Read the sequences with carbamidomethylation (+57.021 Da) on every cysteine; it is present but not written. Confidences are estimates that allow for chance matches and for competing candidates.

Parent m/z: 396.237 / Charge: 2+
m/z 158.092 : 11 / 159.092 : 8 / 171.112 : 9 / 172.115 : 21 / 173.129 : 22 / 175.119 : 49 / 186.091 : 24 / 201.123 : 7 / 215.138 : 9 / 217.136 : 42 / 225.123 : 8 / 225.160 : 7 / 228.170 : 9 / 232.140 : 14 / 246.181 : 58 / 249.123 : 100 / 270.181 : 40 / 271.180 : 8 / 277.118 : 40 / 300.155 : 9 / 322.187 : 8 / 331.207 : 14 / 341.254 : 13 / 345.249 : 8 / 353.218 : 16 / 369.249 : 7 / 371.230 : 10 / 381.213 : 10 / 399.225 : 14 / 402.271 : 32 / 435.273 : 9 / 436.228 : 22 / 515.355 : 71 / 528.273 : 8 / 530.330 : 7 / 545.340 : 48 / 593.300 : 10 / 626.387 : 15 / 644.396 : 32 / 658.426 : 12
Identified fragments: y2 at 246.18, y3 at 345.25, y4 at 402.27, y5 at 515.36, y6 at 644.40, b2 at 277.12, y2-H2O at 228.17, y6-H2O at 626.39, a2 at 249.12, int LG at 171.11, int LGV at 270.18, int ELG at 300.16, int LGVV at 369.25, int ELGV at 399.23
Suggested sequence: FELGVVK
Match probability: 99%
Modified residues: none
Molecular formula: C38H62N8O10
Explained intensity: 52%
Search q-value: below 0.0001
Protein match: Thioesterase family protein (SPO1457, Q5LTF7)
Protein positions: 78-84
Organism: Ruegeria pomeroyi
Precursor neutral mass: 790.459 Da

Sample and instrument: Organisms in this study: Alteromonas macleodii and Ruegeria pomeroyi DSS-3. Sample details: strain: DSS-3; material: cells; medium: acetate. The protein sample was treated with trypsin for digestion. Measured on Orbitrap Fusion.